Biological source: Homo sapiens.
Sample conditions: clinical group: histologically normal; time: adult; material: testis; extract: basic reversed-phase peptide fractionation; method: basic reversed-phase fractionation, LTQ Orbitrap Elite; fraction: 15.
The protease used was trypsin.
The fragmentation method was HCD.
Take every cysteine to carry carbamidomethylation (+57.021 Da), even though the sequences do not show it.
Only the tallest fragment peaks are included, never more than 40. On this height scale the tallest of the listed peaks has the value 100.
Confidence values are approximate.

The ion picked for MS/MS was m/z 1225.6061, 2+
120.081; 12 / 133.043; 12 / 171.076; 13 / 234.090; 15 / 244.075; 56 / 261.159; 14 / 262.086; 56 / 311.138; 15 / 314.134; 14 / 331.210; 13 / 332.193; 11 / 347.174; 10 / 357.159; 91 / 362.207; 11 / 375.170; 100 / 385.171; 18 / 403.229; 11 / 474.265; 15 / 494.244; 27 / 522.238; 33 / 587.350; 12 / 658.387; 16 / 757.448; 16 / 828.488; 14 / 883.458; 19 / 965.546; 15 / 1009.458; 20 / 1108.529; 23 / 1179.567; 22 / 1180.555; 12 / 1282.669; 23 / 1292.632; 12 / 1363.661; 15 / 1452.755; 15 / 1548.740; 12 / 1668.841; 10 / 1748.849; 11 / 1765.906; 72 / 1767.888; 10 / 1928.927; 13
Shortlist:
  CTIFYPTDAVSTEHAVALAANAK - confident, 99%
Elemental formula: C108H168N28O35S; Precursor mass error: +1.2 ppm; Explained intensity: 84%; Cleavages seen: 15 of 22; Protein's organism: Homo sapiens; Order not fixed by the main ion series: C1-T2, T7-D8, A9-V10, S11-E13, N21-K23
Peaks accounted for:
m/z 332.19: y3
m/z 403.23: y4
m/z 474.27: y5
m/z 587.35: y6
m/z 658.39: y7
m/z 757.45: y8
m/z 828.49: y9
m/z 965.55: y10
m/z 1282.67: y13
m/z 1452.76: y15
m/z 1668.84: y17
m/z 1765.91: y18
m/z 883.46: y18 2+
m/z 262.09: b2
m/z 375.17: b3
m/z 522.24: b4
m/z 1748.85: y18-NH3
m/z 244.08: b2-H2O
m/z 357.16: b3-H2O
m/z 1108.53: b21-NH3 2+
m/z 133.04: a1
m/z 234.09: a2
m/z 347.17: a3
m/z 494.24: a4
m/z 261.16: internal-IF
m/z 311.14: internal-FY
m/z 314.13: internal-PTD
m/z 362.21: internal-TIF
m/z 385.17: internal-PTDA
m/z 120.08: Imm-F